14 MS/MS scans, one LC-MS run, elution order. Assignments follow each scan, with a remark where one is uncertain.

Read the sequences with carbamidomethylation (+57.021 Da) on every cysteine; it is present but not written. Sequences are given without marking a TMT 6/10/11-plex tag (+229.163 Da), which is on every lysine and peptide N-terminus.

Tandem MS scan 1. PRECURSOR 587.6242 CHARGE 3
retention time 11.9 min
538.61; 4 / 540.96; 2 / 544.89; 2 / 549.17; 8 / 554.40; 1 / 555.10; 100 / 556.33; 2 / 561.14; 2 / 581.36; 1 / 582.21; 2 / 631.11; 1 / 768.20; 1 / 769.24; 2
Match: RDKSEEES[Phospho]SR
How sure: 0.25
Other possibilities: RDKSEEESS[Phospho]R - 0.25; RDKS[Phospho]EEESSR - 0.10
Too few site-determining ions to place the modification firmly.
Interpreted peaks under the best match: 555.10 -> prec-H3PO4 3+

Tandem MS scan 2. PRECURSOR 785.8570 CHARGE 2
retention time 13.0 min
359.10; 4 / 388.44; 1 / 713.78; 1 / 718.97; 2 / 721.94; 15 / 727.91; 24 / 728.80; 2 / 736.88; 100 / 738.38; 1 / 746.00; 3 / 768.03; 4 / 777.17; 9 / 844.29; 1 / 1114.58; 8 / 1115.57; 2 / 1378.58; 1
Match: SAAQQENSS[Phospho]PSR
How sure: 0.70
Other possibilities: SAAQQENS[Phospho]SPSR - 0.15
Too few site-determining ions to place the modification firmly.
Source protein: CDKN2A-interacting protein (Cdkn2aip, Q8BI72)
Interpreted peaks under the best match: 359.10 -> y_3, 844.29 -> b_6, 1114.58 -> b_9-H3PO4, 1378.58 -> b_11-H2O, 736.88 -> prec-H3PO4 2+, 1115.57 -> b_9-H3PO4 iso1

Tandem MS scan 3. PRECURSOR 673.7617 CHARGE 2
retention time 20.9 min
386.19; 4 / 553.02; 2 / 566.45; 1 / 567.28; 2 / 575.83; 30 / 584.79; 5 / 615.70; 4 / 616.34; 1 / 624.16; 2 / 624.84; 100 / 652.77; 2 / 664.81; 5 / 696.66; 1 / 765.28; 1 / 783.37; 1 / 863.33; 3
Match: HMS[Phospho]ES[Phospho]PNR
How sure: 0.90
Other possibilities: none found
Share of listed intensity explained: 69%
Source protein: Peptidyl-prolyl cis-trans isomerase G (Ppig, A2AR02)
Interpreted peaks: 386.19 -> y_3, 567.28 -> b_3-H3PO4, 863.33 -> b_5-H3PO4, 624.84 -> prec-H3PO4 2+, 664.81 -> prec-H2O 2+

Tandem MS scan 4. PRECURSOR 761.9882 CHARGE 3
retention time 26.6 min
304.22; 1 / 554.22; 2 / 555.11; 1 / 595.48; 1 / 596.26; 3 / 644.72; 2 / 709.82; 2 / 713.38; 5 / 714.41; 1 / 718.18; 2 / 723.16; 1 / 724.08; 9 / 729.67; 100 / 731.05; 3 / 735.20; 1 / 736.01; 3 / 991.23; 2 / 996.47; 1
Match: DSLAHQDT[Phospho]CENDREER
How sure: 0.60
Other possibilities: none found
Interpreted peaks: 991.23 -> b_14 2+, 729.67 -> prec-H3PO4 3+

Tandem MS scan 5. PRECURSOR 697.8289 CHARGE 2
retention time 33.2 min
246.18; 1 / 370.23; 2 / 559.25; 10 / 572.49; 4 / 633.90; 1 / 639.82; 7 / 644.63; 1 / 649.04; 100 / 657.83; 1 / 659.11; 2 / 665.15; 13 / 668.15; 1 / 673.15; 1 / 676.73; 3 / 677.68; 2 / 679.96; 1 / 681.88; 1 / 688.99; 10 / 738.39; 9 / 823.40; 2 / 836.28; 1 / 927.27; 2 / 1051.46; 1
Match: ASPSPS[Phospho]PSEAR
How sure: 0.65
Other possibilities: AS[Phospho]PSPSPSEAR - 0.25
Too few site-determining ions to place the modification firmly.
Source protein: Proline-rich transmembrane protein 2 (Prrt2, E9PUL5)
Interpreted peaks under the best match: 246.18 -> y_2, 559.25 -> y_5, 823.40 -> y_7, 572.49 -> b_4, 738.39 -> b_6-H3PO4, 1051.46 -> b_9-H3PO4, 649.04 -> prec-H3PO4 2+, 688.99 -> prec-H2O 2+

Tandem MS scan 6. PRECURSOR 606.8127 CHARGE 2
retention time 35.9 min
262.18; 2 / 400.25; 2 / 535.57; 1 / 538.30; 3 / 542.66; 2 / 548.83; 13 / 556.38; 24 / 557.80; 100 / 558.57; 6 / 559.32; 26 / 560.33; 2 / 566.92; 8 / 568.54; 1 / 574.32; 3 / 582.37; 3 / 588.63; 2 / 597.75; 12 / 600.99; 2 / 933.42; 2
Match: AVSS[Phospho]PTVSR
How sure: 0.50
Other possibilities: AVS[Phospho]SPTVSR - 0.35
Too few site-determining ions to place the modification firmly.
Source protein: Tubulin polymerization-promoting protein (Tppp, Q7TQD2)
Interpreted peaks under the best match: 262.18 -> y_2, 559.32 -> y_5, 400.25 -> b_2, 556.38 -> b_4-H3PO4, 933.42 -> b_7-H2O, 557.80 -> prec-H3PO4 2+, 597.75 -> prec-H2O 2+, 560.33 -> y_5 iso1

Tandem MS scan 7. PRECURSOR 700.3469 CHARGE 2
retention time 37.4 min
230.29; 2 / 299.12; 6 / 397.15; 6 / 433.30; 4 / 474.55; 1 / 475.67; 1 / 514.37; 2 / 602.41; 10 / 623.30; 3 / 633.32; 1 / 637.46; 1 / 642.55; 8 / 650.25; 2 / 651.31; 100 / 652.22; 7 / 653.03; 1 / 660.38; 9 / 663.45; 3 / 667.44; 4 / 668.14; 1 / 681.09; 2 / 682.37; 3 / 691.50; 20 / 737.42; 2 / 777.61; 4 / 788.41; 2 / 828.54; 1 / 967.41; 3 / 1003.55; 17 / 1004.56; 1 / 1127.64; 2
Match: S[Phospho]PENTEGK
How sure: 0.99
Other possibilities: none found
Share of listed intensity explained: 70%
Source protein: High mobility group nucleosome-binding domain-containing protein 3 (Hmgn3, Q9DCB1)
Interpreted peaks: 433.30 -> y_2, 663.45 -> y_4, 777.61 -> y_5, 1003.55 -> y_7, 397.15 -> b_1, 623.30 -> b_3, 967.41 -> b_6, 651.31 -> prec-H3PO4 2+, 691.50 -> prec-H2O 2+, 1004.56 -> y_7 iso1

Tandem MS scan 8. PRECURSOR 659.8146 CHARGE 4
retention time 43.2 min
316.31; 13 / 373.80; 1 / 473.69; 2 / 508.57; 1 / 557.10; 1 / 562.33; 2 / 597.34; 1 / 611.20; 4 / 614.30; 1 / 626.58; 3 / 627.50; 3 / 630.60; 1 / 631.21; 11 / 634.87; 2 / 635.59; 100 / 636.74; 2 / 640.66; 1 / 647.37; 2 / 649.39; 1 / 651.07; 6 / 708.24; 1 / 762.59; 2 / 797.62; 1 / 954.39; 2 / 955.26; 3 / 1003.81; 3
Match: VMHTQCHSTPDS[Phospho]AEDVRK
How sure: 0.45
Other possibilities: VMHTQCHST[Phospho]PDSAEDVRK - 0.30; VMHTQCHS[Phospho]TPDSAEDVRK - 0.10
Too few site-determining ions to place the modification firmly.
Source protein: Alpha-2-HS-glycoprotein (Ahsg, P29699)
Interpreted peaks under the best match: 316.31 -> y_3 2+, 562.33 -> b_7 2+, 631.21 -> b_14 3+ or y_3, 635.59 -> prec-H3PO4 4+

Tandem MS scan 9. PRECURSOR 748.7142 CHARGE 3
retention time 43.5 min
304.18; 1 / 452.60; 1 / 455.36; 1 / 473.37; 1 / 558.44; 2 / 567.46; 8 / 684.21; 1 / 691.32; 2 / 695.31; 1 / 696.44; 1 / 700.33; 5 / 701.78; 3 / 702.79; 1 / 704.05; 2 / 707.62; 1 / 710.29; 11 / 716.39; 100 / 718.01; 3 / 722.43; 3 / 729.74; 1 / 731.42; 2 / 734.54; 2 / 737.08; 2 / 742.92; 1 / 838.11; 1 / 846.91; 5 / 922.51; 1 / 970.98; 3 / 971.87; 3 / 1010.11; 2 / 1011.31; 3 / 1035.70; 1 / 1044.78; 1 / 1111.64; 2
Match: RS[Phospho]PTSTGDTELKEER
How sure: 0.50
Other possibilities: RSPTS[Phospho]TGDTELKEER - 0.20; RSPT[Phospho]STGDTELKEER - 0.10; RSPTST[Phospho]GDTELKEER - 0.05
Too few site-determining ions to place the modification firmly.
Source protein: MAP/microtubule affinity-regulating kinase 4 (Mark4, Q8CIP4)
Interpreted peaks under the best match: 567.46 -> y_7 2+, 704.05 -> y_10 2+, 846.91 -> y_13 2+, 970.98 -> b_13 2+, 716.39 -> prec-H3PO4 3+

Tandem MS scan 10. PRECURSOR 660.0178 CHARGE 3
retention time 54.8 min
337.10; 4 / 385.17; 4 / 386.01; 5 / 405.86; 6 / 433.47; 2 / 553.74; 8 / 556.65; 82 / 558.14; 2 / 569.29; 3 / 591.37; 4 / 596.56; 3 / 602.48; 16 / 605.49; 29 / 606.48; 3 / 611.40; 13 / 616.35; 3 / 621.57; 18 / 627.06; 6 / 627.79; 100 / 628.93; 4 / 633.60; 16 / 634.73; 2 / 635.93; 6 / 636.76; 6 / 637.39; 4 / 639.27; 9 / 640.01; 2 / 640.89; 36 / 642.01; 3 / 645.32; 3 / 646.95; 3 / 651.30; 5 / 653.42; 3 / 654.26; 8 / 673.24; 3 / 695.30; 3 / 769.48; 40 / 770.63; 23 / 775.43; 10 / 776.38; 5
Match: ELSSEPRT[Phospho]PPAQK
How sure: 0.65
Other possibilities: ELS[Phospho]SEPRTPPAQK - 0.05
Too few site-determining ions to place the modification firmly.
Interpreted peaks under the best match: 769.48 -> y_5, 602.48 -> y_8 2+, 775.43 -> b_5, 605.49 -> b_8 2+, 556.65 -> b_8-H3PO4 2+, 653.42 -> b_10-H3PO4 2+, 627.79 -> prec-H3PO4 3+, 770.63 -> y_5 iso1, 776.38 -> b_5 iso1

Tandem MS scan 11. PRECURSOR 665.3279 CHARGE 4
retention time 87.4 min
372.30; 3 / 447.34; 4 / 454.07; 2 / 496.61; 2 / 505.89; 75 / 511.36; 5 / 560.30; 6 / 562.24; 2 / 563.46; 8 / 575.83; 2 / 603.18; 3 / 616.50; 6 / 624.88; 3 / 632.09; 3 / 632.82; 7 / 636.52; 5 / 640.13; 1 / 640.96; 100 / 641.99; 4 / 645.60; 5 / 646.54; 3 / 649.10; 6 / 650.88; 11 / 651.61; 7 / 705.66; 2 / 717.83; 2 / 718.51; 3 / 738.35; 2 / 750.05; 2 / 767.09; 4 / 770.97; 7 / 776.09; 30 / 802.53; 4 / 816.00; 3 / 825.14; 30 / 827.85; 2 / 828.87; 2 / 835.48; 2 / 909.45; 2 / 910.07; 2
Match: SKS[Phospho]YDEGLDDYREDAK
How sure: 0.50
Other possibilities: S[Phospho]KSYDEGLDDYREDAK - 0.50
Too few site-determining ions to place the modification firmly.
Source protein: Rho GTPase-activating protein 21 (Arhgap21, Q6DFV3)
Interpreted peaks under the best match: 447.34 -> y_2, 505.89 -> y_6 2+, 825.14 -> b_10 2+, 372.30 -> b_3-H3PO4 2+, 454.07 -> b_4-H3PO4 2+, 511.36 -> b_5-H3PO4 2+, 718.51 -> b_9-H3PO4 2+, 776.09 -> b_10-H3PO4 2+, 650.88 -> b_12-H2O 3+, 640.96 -> prec-H3PO4 4+

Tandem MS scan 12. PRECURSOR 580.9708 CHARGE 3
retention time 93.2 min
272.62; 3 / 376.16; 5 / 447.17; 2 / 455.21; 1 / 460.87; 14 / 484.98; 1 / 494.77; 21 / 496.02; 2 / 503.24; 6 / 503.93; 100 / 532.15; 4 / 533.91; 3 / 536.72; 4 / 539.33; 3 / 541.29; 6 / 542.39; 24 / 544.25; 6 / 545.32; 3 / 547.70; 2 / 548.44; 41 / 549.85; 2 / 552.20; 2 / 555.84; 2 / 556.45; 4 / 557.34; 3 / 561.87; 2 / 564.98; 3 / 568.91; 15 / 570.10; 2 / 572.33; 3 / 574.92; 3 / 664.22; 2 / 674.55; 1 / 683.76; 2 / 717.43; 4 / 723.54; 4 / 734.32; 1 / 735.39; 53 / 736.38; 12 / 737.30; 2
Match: DFATAPPTS[Phospho]PAK
How sure: 0.80
Other possibilities: DFATAPPT[Phospho]SPAK - 0.15
Too few site-determining ions to place the modification firmly.
Source protein: Autophagy-related protein 2 homolog B (Atg2b, Q80XK6)
Interpreted peaks under the best match: 376.16 -> y_1, 544.25 -> y_3, 272.62 -> y_3 2+, 503.93 -> y_7 2+, 539.33 -> y_8 2+, 735.39 -> b_5, 494.77 -> y_7-H2O 2+, 548.44 -> prec-H3PO4 3+, 545.32 -> y_3 iso1, 736.38 -> b_5 iso1

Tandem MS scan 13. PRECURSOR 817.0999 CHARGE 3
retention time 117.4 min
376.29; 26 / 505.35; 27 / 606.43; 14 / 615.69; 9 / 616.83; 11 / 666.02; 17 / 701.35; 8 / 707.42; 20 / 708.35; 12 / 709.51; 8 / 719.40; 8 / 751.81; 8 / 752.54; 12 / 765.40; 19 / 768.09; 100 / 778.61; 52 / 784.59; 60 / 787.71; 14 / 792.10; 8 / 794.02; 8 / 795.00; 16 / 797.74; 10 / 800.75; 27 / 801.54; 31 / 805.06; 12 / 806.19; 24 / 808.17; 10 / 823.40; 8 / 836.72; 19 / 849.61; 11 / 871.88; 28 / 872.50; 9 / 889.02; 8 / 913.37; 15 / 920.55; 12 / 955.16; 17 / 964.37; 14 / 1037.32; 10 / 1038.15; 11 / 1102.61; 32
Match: GISLS[Phospho]HQNLAAQAAATTEK
How sure: 0.65
Other possibilities: GIS[Phospho]LSHQNLAAQAAATTEK - 0.35
Too few site-determining ions to place the modification firmly.
Source protein: Capping protein inhibiting regulator of actin like (Cracdl, F7B0R9)
Interpreted peaks under the best match: 376.29 -> y_1, 505.35 -> y_2, 606.43 -> y_3, 707.42 -> y_4, 778.61 -> y_5, 849.61 -> y_6, 920.55 -> y_7, 666.02 -> b_10 2+, 701.35 -> b_11 2+, 765.40 -> b_12 2+, 836.72 -> b_14 2+, 871.88 -> b_15 2+, 1102.61 -> y_9-NH3, 616.83 -> b_10-H3PO4 2+, 751.81 -> b_13-H3PO4 2+, 792.10 -> b_13-H2O 2+, 787.71 -> b_14-H3PO4 2+, 823.40 -> b_15-H3PO4 2+, 784.59 -> prec-H3PO4 3+, 708.35 -> y_4 iso1

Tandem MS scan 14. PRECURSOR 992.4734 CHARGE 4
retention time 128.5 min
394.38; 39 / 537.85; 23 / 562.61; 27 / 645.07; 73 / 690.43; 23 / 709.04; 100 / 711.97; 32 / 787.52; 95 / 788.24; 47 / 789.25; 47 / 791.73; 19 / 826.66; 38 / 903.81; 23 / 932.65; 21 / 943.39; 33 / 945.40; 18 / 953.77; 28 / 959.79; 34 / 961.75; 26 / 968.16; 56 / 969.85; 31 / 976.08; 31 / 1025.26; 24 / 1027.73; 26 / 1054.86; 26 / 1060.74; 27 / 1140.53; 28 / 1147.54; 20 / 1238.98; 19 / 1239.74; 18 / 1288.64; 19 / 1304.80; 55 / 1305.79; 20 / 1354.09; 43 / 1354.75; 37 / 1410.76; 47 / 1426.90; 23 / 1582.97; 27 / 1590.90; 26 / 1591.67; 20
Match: REESPMDVDQPS[Phospho]PSAQDTQSIVISDGTPQGEK
How sure: 0.80
Other possibilities: REESPMDVDQPSPS[Phospho]AQDTQSIVISDGTPQGEK - 0.10
Too few site-determining ions to place the modification firmly.
Source protein: E3 ubiquitin-protein ligase HUWE1 (Huwe1, Q7TMY8)
Interpreted peaks under the best match: 562.61 -> y_3, 690.43 -> y_4, 787.52 -> y_5, 394.38 -> y_5 2+, 1060.74 -> y_8, 1147.54 -> y_9, 959.79 -> b_6, 537.85 -> b_7 2+, 1288.64 -> b_9, 645.07 -> b_9 2+, 709.04 -> b_10 2+, 1140.53 -> b_18 2+, 1304.80 -> b_21 2+, 1354.09 -> b_22 2+, 1410.76 -> b_23 2+, 1582.97 -> b_12-H3PO4, 968.16 -> prec-H3PO4 4+

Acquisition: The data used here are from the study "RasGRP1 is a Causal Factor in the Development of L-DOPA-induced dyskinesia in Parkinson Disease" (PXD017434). The sample originates from Mus musculus. The study asks how striatal RasGRP1 contributes to L-DOPA-induced dyskinesia in a 6-hydroxydopamine lesioned mouse model of Parkinson disease. Striatum from wild type and RasGRP1 knockout mice treated with L-DOPA was analysed by TMT-labelled phosphoproteomics, with both genotypes multiplexed in each plex. Conditions of this sample: material: striatum; treatment: L-DOPA; extract: phosphopeptide enrichment (Fe-NTA). The peptides result from digestion with trypsin. The peptide ions were fragmented by CID; the mass spectrometer was Orbitrap Fusion. The fragment scans are low resolution (about ±0.5 m/z).